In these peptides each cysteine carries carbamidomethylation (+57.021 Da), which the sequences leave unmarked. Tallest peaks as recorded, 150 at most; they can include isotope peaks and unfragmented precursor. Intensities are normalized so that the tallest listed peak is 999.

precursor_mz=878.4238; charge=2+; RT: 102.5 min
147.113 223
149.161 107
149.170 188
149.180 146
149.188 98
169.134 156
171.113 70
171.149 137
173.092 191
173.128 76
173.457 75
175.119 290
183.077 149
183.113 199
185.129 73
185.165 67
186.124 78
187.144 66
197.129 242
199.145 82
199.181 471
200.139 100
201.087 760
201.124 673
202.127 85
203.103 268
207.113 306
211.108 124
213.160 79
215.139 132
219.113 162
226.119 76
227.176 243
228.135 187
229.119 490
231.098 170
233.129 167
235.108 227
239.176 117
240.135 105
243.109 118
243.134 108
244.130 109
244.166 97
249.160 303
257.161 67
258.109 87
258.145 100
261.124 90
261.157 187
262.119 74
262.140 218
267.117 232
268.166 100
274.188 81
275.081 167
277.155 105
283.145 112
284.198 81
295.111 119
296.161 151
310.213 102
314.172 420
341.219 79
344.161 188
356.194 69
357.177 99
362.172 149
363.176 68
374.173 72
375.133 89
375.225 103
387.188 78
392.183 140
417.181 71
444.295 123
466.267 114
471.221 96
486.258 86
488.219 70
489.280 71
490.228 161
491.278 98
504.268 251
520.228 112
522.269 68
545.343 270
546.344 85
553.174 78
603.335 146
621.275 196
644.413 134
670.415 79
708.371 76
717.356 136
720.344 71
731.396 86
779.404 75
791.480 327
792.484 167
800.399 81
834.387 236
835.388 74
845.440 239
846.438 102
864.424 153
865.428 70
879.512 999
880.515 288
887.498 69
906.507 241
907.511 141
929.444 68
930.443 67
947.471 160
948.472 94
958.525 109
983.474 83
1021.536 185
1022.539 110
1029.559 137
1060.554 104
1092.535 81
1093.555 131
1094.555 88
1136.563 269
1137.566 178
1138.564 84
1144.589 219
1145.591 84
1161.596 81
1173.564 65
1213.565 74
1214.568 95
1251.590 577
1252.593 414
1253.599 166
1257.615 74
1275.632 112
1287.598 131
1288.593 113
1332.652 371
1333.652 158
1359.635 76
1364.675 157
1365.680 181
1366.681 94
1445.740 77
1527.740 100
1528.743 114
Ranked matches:
1. EVYLDDDDFVTGIVR (confident, 99%)
Mods: none
Precursor error: -1.8 ppm
Matched intensity: 28%
Bond coverage: 12 of 14
Source protein: MORN repeat protein (HMPREF0397_0361, D5RAX6)
Residues: 115-129
Precursor neutral mass: 1754.833 Da
Fragment assignments: 175.119 is y1, 274.188 is y2, 444.295 is y4, 545.343 is y5, 644.413 is y6, 791.480 is y7, 906.507 is y8, 1021.536 is y9, 1136.563 is y10, 1251.590 is y11, 1364.675 is y12, 1527.740 is y13, 229.119 is b2, 392.183 is b3, 257.161 is y2-NH3, 211.108 is b2-H2O, 374.173 is b3-H2O, 201.124 is a2, 240.135 is int(VTG-H2O), 258.145 is int(VTG), 362.172 is int(DFV), 202.127 is a2 isotope, 363.176 is int(DFV) isotope, 546.344 is y5 isotope, 792.484 is y7 isotope, 907.511 is y8 isotope, 1022.539 is y9 isotope, 1137.566 is y10 isotope, 1138.564 is y10 2nd isotope, 1252.593 is y11 isotope, 1253.599 is y11 2nd isotope, 1365.680 is y12 isotope, 1366.681 is y12 2nd isotope, 1528.743 is y13 isotope

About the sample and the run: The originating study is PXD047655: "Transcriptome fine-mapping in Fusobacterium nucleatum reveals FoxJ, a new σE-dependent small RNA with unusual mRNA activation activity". Species: Fusobacterium nucleatum subsp. nucleatum ATCC 23726. Protease for the digest: trypsin. MS instrument: Orbitrap Fusion | fragmentation: HCD.